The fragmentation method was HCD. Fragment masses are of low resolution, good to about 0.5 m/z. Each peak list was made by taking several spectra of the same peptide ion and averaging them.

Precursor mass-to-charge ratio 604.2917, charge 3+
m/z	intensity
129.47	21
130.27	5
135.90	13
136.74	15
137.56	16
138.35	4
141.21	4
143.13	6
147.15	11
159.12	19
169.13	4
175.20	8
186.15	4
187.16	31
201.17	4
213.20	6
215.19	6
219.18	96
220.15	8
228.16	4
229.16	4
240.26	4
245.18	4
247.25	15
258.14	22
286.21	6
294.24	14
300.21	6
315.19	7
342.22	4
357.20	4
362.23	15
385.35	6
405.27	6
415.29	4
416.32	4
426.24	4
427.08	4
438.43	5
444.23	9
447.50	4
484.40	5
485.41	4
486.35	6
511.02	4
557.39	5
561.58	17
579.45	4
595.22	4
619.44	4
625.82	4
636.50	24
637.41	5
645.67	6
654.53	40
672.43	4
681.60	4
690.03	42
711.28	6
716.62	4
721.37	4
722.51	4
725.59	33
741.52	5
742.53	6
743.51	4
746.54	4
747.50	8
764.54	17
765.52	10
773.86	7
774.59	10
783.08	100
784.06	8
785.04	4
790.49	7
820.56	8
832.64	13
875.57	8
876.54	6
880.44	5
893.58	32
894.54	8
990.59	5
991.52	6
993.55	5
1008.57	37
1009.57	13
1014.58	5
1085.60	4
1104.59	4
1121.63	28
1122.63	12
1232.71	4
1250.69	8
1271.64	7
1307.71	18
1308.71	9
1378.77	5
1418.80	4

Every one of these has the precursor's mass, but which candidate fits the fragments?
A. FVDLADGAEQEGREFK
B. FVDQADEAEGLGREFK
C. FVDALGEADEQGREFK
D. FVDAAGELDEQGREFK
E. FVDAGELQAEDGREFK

D, sequence FVDAAGELDEQGREFK. Matches (b and y ions) = 13 for A, 14 for B, 16 for C, 22 for D and 14 for E.

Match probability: 99%
Marked peaks: 147.15 = y(1), 219.18 = a(2), 247.25 = b(2), 294.24 = y(2), 362.23 = b(3), 415.29 = b(4)-H2O, 486.35 = b(5)-H2O, 561.58 = y(9)(2+), 579.45 = y(4), 619.44 = y(5)-NH3, 625.82 = y(10)(2+), 636.50 = y(5), 637.41 = y(5) M+1, 654.53 = y(11)(2+), 672.43 = b(7)-H2O, 690.03 = y(12)(2+), 725.59 = y(13)(2+), 746.54 = y(6)-H2O, 747.50 = y(6)-NH3, 764.54 = y(6), 765.52 = y(6) M+1, 783.08 = y(14)(2+), 832.64 = y(15)(2+), 875.57 = y(7)-H2O, 893.58 = y(7), 894.54 = y(7) M+1, 990.59 = y(8)-H2O, 991.52 = y(8)-NH3, 1008.57 = y(8), 1009.57 = y(8) M+1, 1104.59 = y(9)-NH3, 1121.63 = y(9), 1122.63 = y(9) M+1, 1250.69 = y(10), 1307.71 = y(11), 1308.71 = y(11) M+1, 1378.77 = y(12)